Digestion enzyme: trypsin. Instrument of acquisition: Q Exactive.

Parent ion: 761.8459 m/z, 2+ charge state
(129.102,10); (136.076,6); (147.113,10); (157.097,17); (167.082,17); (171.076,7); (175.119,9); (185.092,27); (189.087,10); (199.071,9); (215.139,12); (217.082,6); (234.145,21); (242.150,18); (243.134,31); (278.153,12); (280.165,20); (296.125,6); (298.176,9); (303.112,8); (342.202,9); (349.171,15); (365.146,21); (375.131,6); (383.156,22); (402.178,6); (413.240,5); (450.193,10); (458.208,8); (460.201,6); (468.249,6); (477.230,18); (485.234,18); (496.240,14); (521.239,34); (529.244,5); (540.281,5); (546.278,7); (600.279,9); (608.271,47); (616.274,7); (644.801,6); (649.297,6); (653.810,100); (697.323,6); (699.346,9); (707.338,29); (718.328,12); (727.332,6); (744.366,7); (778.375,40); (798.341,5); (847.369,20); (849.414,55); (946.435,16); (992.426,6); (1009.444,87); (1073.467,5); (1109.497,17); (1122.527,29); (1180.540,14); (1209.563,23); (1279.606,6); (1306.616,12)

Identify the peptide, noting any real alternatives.
ESPSLC(cam)AAVMQN(deam)SK
Confidence in the match: 98%

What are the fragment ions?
{"y1-H2O": 129.102, "y1": 147.113, "SP-CO internal": 157.097, "SP-H2O internal": 167.082, "SP internal": 185.092, "a2": 189.087, "b2-H2O": 199.071, "b2": 217.082, "y2": 234.145, "AAV internal": 242.150, "PSL-H2O internal": 280.165, "b3-H2O": 296.125, "PSL internal": 298.176, "C(cam)AA internal": 303.112, "y3": 349.171, "MQN(deam) internal": 375.131, "b4-H2O": 383.156, "C(cam)AAV internal": 402.178, "PSLC(cam) internal": 458.208, "y4-NH3": 460.201, "y4": 477.230, "b5-H2O": 496.240, "PSLC(cam)A internal": 529.244, "PSLC(cam)AA internal": 600.279, "y5": 608.271, "y12-H2O^2+": 644.801, "y12^2+": 653.810, "y13^2+": 697.323, "y6": 707.338, "y7": 778.375, "b8-H2O": 798.341, "y8": 849.414, "y9-NH3": 992.426, "y9": 1009.444, "y10": 1122.527, "y11": 1209.563, "y12": 1306.616}